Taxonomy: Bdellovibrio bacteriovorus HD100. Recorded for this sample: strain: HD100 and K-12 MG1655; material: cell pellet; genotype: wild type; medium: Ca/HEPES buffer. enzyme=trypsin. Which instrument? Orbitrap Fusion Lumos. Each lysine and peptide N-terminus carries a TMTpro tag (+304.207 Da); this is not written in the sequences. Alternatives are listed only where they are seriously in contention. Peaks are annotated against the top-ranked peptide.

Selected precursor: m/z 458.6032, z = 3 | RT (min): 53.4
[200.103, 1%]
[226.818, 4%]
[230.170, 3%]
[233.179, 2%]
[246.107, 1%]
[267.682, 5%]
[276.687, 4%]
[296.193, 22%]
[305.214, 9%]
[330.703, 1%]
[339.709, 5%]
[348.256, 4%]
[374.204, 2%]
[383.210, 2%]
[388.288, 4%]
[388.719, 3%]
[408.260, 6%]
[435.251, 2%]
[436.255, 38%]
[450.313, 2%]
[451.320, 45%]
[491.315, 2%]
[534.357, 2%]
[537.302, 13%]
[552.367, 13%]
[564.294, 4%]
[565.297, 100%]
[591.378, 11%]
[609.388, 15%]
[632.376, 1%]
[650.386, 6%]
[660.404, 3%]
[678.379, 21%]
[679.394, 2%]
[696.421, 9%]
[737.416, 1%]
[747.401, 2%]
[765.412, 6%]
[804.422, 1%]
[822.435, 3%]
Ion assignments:
ion	m/z
b2	565.297
y1	451.320
b1	436.255
y3-H2O++	296.193
b3	678.379
y3	609.388
a2	537.302
y2	552.367
y3-H2O	591.378
y4	696.421
whole tag	305.214
a3	650.386
a1	408.260
b4	765.412
y4-H2O++	339.709
y2-H2O++	267.682
y2++	276.687
b5	822.435
y4-NH3	679.394
y2-H2O	534.357
b4-H2O	747.401
a4	737.416
b5-H2O	804.422
internal SGT	246.107
Best hit: MELSGTK
Confidence: near certain
Molecular formula: C47[13C]14H106N10[15N]4O18S
Matched intensity: 90%
Bonds covered: 6 of 6